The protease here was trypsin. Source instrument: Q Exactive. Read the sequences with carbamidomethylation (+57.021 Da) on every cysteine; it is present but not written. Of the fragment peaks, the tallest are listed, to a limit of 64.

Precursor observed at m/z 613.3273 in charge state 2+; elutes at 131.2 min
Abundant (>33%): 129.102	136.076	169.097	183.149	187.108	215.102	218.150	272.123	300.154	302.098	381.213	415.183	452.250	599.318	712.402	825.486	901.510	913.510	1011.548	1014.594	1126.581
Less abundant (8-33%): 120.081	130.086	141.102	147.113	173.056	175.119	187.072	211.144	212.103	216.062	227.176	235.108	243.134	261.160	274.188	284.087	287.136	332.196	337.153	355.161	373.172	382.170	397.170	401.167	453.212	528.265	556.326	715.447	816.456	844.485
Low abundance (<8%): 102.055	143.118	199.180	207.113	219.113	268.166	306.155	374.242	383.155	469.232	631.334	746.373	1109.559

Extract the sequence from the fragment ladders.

The precursor at m/z 613.3273 with charge 2+ has a neutral mass of 1224.640 Da.

y ladder (C-terminus first), start = water + proton (19.018):
y1 147.113: +128.095 = K
y2 218.150: +71.037 = A
y3 381.213: +163.063 = Y
y4 452.250: +71.037 = A
y5 599.318: +147.068 = F
y6 712.402: +113.084 = L/I
y7 825.486: +113.084 = L/I
y 1011.548: +186.062 = tentatively W, or A + D, or E + G, order unknown
y 1126.581: +115.033 = D
From the end of the y ladder to the whole peptide (MH+): 99.07 = V

b ions read from the N-terminal end; the starting point is a proton (1.007):
b2 215.102: +214.095 = tentatively D + V, order unknown
b3 272.123: +57.021 = G
b4 401.167: +129.044 = E

For the matched peptide, VDGELIFAYAK, the calculated mass is 1224.639 Da. Telling L from I takes more than these masses.

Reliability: 99%
Assignments:
599.318 → y5
215.102 → b2
381.213 → y3
712.402 → y6
187.108 → a2
302.098 → internal-DGE
825.486 → y7
1011.548 → y9
452.250 → y4
1126.581 → y10
218.150 → y2
136.076 → imm(Y)
272.123 → b3
415.183 → internal-DGEL
300.154 → internal-GEL
129.102 → y1-H2O
147.113 → y1
187.072 → internal-GE
332.196 → internal-IFA
120.081 → imm(F)
401.167 → b4
130.086 → y1-NH3
173.056 → internal-DG
453.212 → internal-FAYA
227.176 → internal-LI
261.160 → internal-IF
235.108 → internal-AY
373.172 → a4
243.134 → internal-EL
284.087 → internal-DGE-H2O
102.055 → imm(E)
374.242 → internal-LIF
383.155 → b4-H2O
219.113 → internal-FA
199.180 → internal-LI-CO
207.113 → internal-AY-CO
1109.559 → y10-NH3